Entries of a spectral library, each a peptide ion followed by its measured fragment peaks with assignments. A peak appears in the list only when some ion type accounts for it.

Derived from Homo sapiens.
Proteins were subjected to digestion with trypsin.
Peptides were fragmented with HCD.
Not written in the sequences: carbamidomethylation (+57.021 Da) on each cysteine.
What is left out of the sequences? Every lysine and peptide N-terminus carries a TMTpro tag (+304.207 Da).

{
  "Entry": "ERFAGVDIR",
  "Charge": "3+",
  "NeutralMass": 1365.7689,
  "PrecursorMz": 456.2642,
  "MZ": [120.0804, 157.0967, 157.1081, 158.0920, 175.1185, 191.1176, 201.1228, 219.1125, 229.1174, 271.1757, 272.1231, 288.2022, 295.6822, 305.2130, 343.1609, 403.2289, 433.2453, 434.2558, 482.7792, 540.2924, 559.3177, 573.3297, 630.3544, 720.3980, 777.4216, 916.4961],
  "intensity": [30.2, 1.6, 1.2, 6.6, 32.8, 2.9, 3.3, 1.5, 1.1, 7.3, 1.8, 100.0, 4.2, 4.8, 1.2, 1.7, 1.9, 3.5, 1.4, 50.9, 6.5, 7.1, 5.7, 4.2, 6.0, 1.7],
  "annotation": ["Imm-F", "int. GV", "y1-H2O", "y1-NH3", "y1", "int. FA-CO", "int. DI-CO", "int. FA", "int. DI", "y2-NH3", "int. GVD", "y2", "b2++", "intact tag", "int. AGVD", "y3", "b5++", "b1", "b6++", "b7++", "y5", "b2-NH3", "y6", "b3-NH3", "y7", "y8-NH3"]
}
Posterior probability: 99%

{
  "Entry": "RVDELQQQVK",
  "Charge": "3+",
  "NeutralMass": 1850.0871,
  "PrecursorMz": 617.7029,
  "MZ": [305.2133, 338.2087, 402.7296, 451.3186, 523.3004, 550.3868, 587.3293, 612.0264, 637.3617, 651.3586, 658.3842, 661.4190, 675.4094, 678.4449, 700.8930, 787.4242, 789.4763, 804.4509, 806.5084, 900.5087, 917.5359, 934.5633, 1017.5979, 1028.5675, 1045.5936, 1145.6566, 1173.6531, 1176.6890, 1273.7139, 1301.7075, 1372.7820, 1400.7773],
  "intensity": [59.3, 45.8, 23.6, 100.0, 34.5, 47.3, 34.8, 38.4, 18.1, 49.5, 18.0, 13.6, 29.8, 23.3, 19.7, 29.1, 11.8, 21.3, 9.6, 19.3, 19.2, 8.1, 14.6, 8.5, 32.6, 14.8, 20.2, 10.9, 14.8, 16.8, 12.6, 13.4],
  "annotation": ["intact tag", "b3++", "b4++", "y1", "b6++", "y2", "b7++", "parent-NH3+++", "y8-H2O++", "b8++", "b3-NH3", "y3-NH3", "b3", "y3", "b9++", "b4-NH3", "y4-NH3", "b4", "y4", "b5-NH3", "b5", "y5", "a6", "b6-NH3", "b6", "a7", "b7", "y7", "y8-H2O", "b8", "y9-H2O", "b9"]
}
Posterior probability: 99%

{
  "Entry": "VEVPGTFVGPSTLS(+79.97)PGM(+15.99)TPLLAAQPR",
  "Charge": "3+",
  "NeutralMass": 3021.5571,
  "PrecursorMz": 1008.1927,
  "MZ": [120.0803, 155.0811, 157.0967, 167.0810, 175.1185, 183.1487, 185.0915, 211.1436, 224.1024, 238.1180, 242.1130, 255.1446, 256.1285, 272.1710, 302.1161, 305.2132, 324.2274, 376.2869, 395.2640, 400.2292, 403.1637, 403.1965, 404.2816, 466.3009, 471.2658, 502.2645, 505.3290, 533.3234, 542.3025, 559.2853, 594.3589, 604.3971, 632.3912, 634.3434, 655.3862, 668.8539, 725.3950, 729.4438, 768.4700, 786.4656, 859.5174, 865.5218, 867.9612, 868.4619, 869.5033, 887.5132, 896.4714, 966.5695, 1006.5856, 1016.5709, 1034.5808, 1049.6069, 1105.6553, 1106.6268, 1113.6041, 1133.6493, 1170.6263, 1190.6709, 1203.6808, 1267.6779, 1336.6986, 1374.7542, 1434.6757, 1449.7830, 1457.7914, 1475.8021, 1657.9050, 1734.9142, 1791.9351],
  "intensity": [37.3, 12.2, 3.5, 9.6, 7.6, 4.7, 3.2, 5.5, 10.4, 13.3, 3.5, 10.1, 7.6, 25.4, 3.7, 4.4, 3.8, 6.2, 2.2, 9.1, 2.4, 2.7, 17.8, 2.0, 14.0, 2.6, 4.4, 55.2, 24.1, 2.0, 2.4, 12.1, 100.0, 6.3, 11.5, 3.3, 3.2, 1.9, 4.1, 8.2, 2.4, 56.0, 5.5, 6.7, 14.5, 19.9, 5.5, 18.1, 4.9, 5.4, 21.3, 5.4, 2.5, 9.8, 3.8, 28.8, 6.2, 16.9, 16.8, 12.0, 6.0, 2.5, 2.3, 4.5, 1.9, 1.9, 4.3, 2.7, 3.7],
  "annotation": ["Imm-F", "int. PG", "int. VG", "int. PS-H2O", "y1", "int. PL-CO", "int. PS", "int. PL", "int. GPS-H2O", "int. PGT-H2O", "int. GPS", "y2-NH3", "int. PGT", "y2", "int. PGM(+15.99)", "intact tag", "int. PLL", "a1", "int. PLLA", "y3", "int. PGM(+15.99)T", "int. PGTF", "b1", "int. PLLAA", "y4", "int. PGTFV", "a2", "b2", "y5", "int. PGTFVG", "int. PLLAAQ", "a3", "b3", "y12++", "y6", "y13-H3PO4++", "y14-H3PO4++", "b4", "y7", "b5", "a6", "y8", "y17-H3PO4++", "y17-H3PO4++ M+1", "b6-H2O", "b6", "y18-H3PO4++", "y9", "a7", "b7-H2O", "b7", "y10-CH4SO", "a8", "y11-CH4SO", "y10", "b8", "y11", "b9", "y12-CH4SO", "y12", "y13-H3PO4", "b11", "y13", "y14-H3PO4", "b12-H2O", "b12", "b14-H3PO4", "y17-H3PO4", "y18-H3PO4"]
}
Posterior probability: 99%